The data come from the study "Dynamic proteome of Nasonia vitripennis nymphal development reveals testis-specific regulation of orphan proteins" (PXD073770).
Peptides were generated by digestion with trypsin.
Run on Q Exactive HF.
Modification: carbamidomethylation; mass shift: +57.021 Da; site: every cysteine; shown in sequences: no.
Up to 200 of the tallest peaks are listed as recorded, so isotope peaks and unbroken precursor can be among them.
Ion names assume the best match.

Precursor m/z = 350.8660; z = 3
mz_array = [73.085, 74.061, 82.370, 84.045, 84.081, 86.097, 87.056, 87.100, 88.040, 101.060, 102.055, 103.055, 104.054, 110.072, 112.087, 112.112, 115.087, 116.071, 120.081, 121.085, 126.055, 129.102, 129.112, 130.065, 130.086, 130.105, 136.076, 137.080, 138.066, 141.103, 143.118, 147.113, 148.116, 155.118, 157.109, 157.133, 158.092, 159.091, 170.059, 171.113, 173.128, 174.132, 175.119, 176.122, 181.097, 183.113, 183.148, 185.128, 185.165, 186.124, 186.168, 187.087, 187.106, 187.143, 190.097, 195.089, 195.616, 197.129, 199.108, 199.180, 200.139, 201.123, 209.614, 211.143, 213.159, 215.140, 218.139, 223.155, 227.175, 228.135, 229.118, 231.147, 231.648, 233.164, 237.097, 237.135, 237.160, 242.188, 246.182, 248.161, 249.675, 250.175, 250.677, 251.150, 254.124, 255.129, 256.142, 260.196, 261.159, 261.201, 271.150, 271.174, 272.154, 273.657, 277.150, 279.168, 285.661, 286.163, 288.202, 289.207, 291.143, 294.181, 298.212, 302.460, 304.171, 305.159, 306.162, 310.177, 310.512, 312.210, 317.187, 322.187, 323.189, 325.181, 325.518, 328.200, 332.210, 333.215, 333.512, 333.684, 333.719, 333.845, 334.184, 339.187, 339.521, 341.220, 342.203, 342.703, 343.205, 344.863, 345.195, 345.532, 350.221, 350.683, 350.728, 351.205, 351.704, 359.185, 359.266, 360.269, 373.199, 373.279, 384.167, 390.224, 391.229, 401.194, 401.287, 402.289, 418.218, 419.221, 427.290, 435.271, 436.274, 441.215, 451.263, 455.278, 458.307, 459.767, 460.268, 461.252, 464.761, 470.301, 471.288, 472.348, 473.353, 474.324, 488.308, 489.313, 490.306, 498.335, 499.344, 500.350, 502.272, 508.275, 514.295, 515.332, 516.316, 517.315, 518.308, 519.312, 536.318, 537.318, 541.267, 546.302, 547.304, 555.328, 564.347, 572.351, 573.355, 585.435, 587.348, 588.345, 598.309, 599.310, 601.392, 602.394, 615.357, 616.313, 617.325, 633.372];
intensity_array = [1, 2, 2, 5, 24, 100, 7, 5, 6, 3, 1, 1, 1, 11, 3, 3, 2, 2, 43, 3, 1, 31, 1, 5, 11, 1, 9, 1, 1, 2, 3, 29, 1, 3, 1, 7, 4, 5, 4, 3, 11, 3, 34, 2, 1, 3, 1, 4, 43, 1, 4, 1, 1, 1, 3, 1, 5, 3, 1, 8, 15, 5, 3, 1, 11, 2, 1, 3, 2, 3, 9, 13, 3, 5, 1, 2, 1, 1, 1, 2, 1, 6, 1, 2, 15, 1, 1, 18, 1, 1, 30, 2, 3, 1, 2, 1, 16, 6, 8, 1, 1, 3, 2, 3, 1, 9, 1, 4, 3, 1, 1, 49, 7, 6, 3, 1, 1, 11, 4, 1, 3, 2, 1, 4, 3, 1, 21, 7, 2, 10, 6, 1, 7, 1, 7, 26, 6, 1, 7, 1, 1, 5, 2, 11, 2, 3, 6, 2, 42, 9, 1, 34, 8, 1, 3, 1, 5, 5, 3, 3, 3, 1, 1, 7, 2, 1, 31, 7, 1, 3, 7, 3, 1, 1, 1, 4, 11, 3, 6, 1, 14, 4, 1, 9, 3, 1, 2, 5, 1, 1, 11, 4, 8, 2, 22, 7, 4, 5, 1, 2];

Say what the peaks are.
| m/z | ion |
|---|---|
| 175.119 | y1 |
| 322.187 | y2 |
| 435.271 | y3 |
| 218.139 | y3(2+) |
| 536.318 | y4 |
| 633.372 | y5 |
| 317.187 | y5(2+) |
| 271.150 | b2 |
| 418.218 | b3 |
| 209.614 | b3(2+) |
| 616.313 | b5 |
| 157.109 | y1-H2O |
| 158.092 | y1-NH3 |
| 305.159 | y2-NH3 |
| 518.308 | y4-H2O |
| 615.357 | y5-H2O |
| 459.767 | y7-H2O(2+) |
| 254.124 | b2-NH3 |
| 401.194 | b3-NH3 |
| 598.309 | b5-H2O |
| 87.056 | a1 |
| 390.224 | a3 |
| 344.863 | precursor-H2O(3+) |
| 171.113 | internal PT-CO |
| 181.097 | internal PT-H2O |
| 187.143 | internal TL-CO |
| 197.129 | internal TL-H2O |
| 199.108 | internal PT |
| 215.140 | internal TL |
| 233.164 | internal LF-CO |
| 261.159 | internal LF |
| 74.061 | immonium T |
| 86.097 | immonium L/I |
| 112.087 | immonium R-NH3 |
| 120.081 | immonium F |
| 129.112 | immonium R |
| 87.100 | immonium L/I+i |
| 121.085 | immonium F+i |
| 176.122 | y1+i |
| 255.129 | b2-NH3+i |
| 272.154 | b2+i |
| 306.162 | y2-NH3+i |
| 323.189 | y2+i |
| 345.195 | precursor-H2O(3+)+i |
| 345.532 | precursor-H2O(3+)+2i |
| 391.229 | a3+i |
| 419.221 | b3+i |
| 436.274 | y3+i |
| 460.268 | y7-H2O(2+)+i |
| 519.312 | y4-H2O+i |
| 537.318 | y4+i |
| 599.310 | b5-H2O+i |

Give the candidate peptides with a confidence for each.
NRFPTLFR
Match confidence: 99%
Runners-up: -